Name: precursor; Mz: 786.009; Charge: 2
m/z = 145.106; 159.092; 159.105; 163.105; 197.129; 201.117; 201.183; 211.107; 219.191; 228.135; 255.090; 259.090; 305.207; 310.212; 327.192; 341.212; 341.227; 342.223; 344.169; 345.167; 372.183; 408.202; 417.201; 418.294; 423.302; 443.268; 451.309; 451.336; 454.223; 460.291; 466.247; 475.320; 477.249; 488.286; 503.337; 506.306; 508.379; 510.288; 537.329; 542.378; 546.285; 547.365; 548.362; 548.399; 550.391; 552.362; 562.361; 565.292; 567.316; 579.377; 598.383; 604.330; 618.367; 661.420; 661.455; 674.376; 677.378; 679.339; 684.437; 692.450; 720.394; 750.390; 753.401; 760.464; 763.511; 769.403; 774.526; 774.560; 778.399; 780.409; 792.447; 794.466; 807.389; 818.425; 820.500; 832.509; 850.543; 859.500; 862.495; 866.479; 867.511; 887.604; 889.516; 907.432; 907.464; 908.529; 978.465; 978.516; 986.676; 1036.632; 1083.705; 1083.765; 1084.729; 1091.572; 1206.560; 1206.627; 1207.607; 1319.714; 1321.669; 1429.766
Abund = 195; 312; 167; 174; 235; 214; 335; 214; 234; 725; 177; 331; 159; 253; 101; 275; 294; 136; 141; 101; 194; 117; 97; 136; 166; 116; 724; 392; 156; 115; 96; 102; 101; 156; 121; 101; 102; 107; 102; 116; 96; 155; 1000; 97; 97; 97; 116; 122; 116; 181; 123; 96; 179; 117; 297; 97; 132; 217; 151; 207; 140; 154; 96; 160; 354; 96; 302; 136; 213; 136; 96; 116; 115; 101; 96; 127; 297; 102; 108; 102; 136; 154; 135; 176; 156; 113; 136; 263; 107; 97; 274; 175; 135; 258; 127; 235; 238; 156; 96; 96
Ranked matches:
1. VQLFPVILLPK[+304.2054] (high)
Elemental formula: C71[13C]7H131N16[15N]O16
Backbone bonds with an ion: 9 of 10
Taxon: Arachis hypogaea
Order taken from the database: V1-Q2
Annotation:
b2-NH3	211.107
b2	228.135
internal-PVI	310.212
b3	341.212
y1	451.309
a4	460.291
b4	488.286
y7^2	542.378
y2	548.362
b5-H2O	567.316
y3	661.455
y4	774.526
y5	887.604
y6	986.676
y7	1083.765

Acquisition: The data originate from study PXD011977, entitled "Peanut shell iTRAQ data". The sample under study is from Arachis hypogaea. The sample: run type: fraction series; material: shell; extract: high-pH reversed-phase peptide fraction; itraq channels: mixed treatment conditions. Protease used: trypsin. Source instrument: TripleTOF 5600.